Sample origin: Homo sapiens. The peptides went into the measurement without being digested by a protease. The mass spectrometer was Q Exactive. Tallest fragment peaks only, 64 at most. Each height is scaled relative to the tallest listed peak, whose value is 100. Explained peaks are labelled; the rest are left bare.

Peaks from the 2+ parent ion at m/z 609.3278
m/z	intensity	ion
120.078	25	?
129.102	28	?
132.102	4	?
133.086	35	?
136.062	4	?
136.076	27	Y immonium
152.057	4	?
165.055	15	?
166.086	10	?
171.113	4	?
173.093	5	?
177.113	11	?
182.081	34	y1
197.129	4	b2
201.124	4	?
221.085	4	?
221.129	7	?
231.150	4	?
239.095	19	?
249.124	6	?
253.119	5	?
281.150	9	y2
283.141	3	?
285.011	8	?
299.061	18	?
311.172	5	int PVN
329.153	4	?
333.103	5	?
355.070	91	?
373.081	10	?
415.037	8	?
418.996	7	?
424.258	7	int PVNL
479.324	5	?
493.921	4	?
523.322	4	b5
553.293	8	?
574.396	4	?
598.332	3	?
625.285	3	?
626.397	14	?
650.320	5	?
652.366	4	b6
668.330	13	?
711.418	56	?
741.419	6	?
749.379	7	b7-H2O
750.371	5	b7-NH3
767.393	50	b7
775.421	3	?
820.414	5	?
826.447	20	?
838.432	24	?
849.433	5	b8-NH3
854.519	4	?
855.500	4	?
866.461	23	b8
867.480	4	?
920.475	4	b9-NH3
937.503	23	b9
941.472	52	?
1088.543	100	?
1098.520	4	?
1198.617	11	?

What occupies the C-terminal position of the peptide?
Y = tyrosine.

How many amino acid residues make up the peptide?
It contains 11 residues.

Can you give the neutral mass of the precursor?
1216.641 Da; that is (m/z − 1.00728) times 2.

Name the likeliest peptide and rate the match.
- VPVNLEDVAVY (0.99)
Likely also present: KFDDIRIYF/2 at m/z 608.83, with y1 166.09, y4 598.33, y5 711.42, y6 826.45, y7 941.47, y8 1088.54